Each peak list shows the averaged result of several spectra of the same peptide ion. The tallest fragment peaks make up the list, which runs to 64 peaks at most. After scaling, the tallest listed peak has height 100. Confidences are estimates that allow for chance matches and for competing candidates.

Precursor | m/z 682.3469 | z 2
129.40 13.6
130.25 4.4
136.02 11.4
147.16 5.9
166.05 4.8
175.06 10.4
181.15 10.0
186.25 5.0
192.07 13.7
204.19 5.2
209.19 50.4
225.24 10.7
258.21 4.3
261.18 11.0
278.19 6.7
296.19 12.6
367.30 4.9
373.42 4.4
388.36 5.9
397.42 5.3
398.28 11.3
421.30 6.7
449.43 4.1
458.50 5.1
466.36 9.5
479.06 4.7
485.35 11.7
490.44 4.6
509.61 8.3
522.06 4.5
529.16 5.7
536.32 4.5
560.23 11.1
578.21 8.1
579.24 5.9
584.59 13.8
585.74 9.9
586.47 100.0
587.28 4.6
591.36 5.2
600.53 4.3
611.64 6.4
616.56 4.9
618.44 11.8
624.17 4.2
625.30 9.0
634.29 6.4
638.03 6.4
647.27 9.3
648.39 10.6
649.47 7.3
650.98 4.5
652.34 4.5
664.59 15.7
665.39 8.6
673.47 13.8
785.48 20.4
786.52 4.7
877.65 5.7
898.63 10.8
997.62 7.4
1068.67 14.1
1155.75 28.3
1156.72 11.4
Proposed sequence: AHSAVLHYSHGGK 99%
Molecular formula: C60H90N20O17
Calculated mass: 1362.6793 Da
Explained intensity: 41%
Residues whose order the peaks leave open: none
Peak assignments:
147.16 → y1
181.15 → a2
186.25 → y2-H2O
204.19 → y2
209.19 → b2
261.18 → y3
278.19 → b3-H2O
296.19 → b3
367.30 → b4
398.28 → y4
466.36 → b5
485.35 → y5
647.27 → y12++
648.39 → y6
673.47 → precursor-H2O++
785.48 → y7
786.52 → y7 iso1
898.63 → y8
997.62 → y9
1068.67 → y10
1155.75 → y11
1156.72 → y11 iso1

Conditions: The sample derives from Zea mays. Frag. method: HCD. The fragment scans are low resolution (about ±0.5 m/z).